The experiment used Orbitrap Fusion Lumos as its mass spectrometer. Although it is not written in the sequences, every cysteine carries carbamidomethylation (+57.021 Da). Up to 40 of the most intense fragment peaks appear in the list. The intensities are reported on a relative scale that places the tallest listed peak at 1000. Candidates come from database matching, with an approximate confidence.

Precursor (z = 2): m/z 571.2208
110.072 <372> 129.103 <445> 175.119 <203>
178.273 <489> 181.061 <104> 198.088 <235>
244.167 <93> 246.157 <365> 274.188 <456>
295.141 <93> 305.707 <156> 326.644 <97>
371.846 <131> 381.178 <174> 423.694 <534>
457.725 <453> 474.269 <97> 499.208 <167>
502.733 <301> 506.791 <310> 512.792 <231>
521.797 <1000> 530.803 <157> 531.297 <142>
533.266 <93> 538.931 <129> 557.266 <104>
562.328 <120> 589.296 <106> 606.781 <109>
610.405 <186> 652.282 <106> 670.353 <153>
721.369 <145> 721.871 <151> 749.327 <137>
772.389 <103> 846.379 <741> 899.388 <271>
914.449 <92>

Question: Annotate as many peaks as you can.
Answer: 175.119: y1 +R; 246.157: y2 +A; 474.269: y4 +LD; 589.296: y5 +D; 749.327: y6 +C; 846.379: y7 +P; 423.694: y7²⁺; 198.088: b2-H3PO4

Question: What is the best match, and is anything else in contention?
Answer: S(+79.97)QPCDLDAR (99%)